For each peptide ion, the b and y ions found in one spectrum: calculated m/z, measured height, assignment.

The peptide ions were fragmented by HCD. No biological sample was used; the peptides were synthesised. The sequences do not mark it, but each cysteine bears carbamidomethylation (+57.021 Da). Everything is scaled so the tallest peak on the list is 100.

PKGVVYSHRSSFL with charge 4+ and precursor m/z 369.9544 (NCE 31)
132.102, 100 "y1"
226.155, 66 "b2"
241.160, 6 "b5++"
279.170, 10 "y2"
283.176, 19 "b3"
342.194, 19 "b9+++"
371.205, 30 "b10+++"
373.701, 14 "y6++"
382.245, 32 "b4"
400.216, 64 "b11+++"
417.217, 18 "y7++"
481.313, 32 "b5"
498.749, 23 "y8++"
548.283, 6 "y9++"
556.304, 14 "b10++"
599.820, 37 "b11++"
609.336, 11 "y5"
644.377, 11 "b6"
746.394, 13 "y6"
833.426, 21 "y7"

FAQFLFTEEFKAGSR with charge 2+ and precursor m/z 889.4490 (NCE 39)
175.119, 34 "y1"
219.113, 48 "b2"
262.151, 2 "y2"
319.172, 23 "y3"
347.171, 100 "b3"
390.210, 34 "y4"
494.240, 14 "b4"
512.757, 3 "y9++"
518.305, 17 "y5"
665.373, 37 "y6"
794.416, 28 "y7"
923.458, 32 "y8"
1024.506, 64 "y9"
1171.574, 87 "y10"
1284.658, 40 "y11"
1431.727, 18 "y12"

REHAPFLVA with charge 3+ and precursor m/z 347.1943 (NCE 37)
189.123, 2 "y2"
212.109, 9 "b3++"
247.627, 21 "b4++"
286.151, 4 "b2"
296.154, 17 "b5++"
369.688, 2 "b6++"
423.210, 27 "b3"
494.247, 100 "b4"
591.300, 2 "b5"
738.368, 18 "b6"
851.452, 1 "b7"

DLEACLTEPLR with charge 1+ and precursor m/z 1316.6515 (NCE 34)
175.119, 40 "y1"
229.118, 5 "b2"
358.161, 14 "b3"
385.256, 100 "y3"
429.198, 18 "b4"
514.298, 9 "y4"
589.229, 17 "b5"
615.346, 7 "y5"
702.313, 8 "b6"
728.430, 10 "y6"
803.360, 8 "b7"
888.461, 4 "y7"
932.403, 6 "b8"
959.498, 50 "y8"
1088.541, 2 "y9"
1201.625, 72 "y10"

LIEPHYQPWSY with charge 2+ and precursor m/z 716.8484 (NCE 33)
182.081, 93 "y1"
227.175, 52 "b2"
269.113, 100 "y2"
356.218, 10 "b3"
377.200, 1 "b6++"
441.229, 14 "b7++"
453.271, 2 "b4"
455.193, 7 "y3"
489.756, 4 "b8++"
552.245, 26 "y4"
582.795, 1 "b9++"
590.330, 15 "b5"
626.311, 1 "b10++"
680.304, 3 "y5"
753.393, 24 "b6"
843.367, 1 "y6"
881.452, 65 "b7"
978.504, 6 "b8"
980.426, 5 "y7"
1077.479, 8 "y8"
1164.584, 9 "b9"
1206.521, 4 "y9"
1251.616, 2 "b10"
1319.605, 1 "y10"